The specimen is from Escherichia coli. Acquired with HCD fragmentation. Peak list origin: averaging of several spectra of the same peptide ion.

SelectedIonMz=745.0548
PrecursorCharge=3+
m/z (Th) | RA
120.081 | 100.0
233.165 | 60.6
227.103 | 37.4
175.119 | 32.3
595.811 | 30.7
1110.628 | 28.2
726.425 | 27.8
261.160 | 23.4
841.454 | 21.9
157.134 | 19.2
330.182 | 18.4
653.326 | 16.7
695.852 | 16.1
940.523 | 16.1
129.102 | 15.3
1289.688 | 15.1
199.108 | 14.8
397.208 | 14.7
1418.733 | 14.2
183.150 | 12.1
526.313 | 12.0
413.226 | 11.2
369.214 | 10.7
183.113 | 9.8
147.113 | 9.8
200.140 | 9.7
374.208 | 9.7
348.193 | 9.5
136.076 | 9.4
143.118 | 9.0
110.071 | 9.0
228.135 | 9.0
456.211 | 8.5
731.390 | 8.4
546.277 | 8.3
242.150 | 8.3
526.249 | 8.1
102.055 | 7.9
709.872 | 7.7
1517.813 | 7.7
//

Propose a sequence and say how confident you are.
FLSAPEAVEY[Oxidation]GLVDSILTHR [confident]

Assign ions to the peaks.
102.055: E immonium, 110.071: H immonium, 120.081: F immonium, 136.076: Y immonium, 175.119: y1, 199.108: int(PE-28), 227.103: int(PE), 233.165: a2, 261.160: b2, 330.182: b3-18, 348.193: b3, 369.214: int(LSAP), 397.208: int(PEAV), 413.226: y3, 526.249: int(PEAVE), 526.313: y4, 709.872: y12^2, 726.425: y6, 841.454: y7, 940.523: y8, 1110.628: y10, 1289.688: y11, 1418.733: y12

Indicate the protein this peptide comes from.
ATP-dependent Clp protease proteolytic subunit (clpP, P0A6G7), residues 187 to 206.

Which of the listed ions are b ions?
b2 and b3.

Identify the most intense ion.
The ion observed at m/z 120.081 is F immonium. It represents the immonium ion of phenylalanine.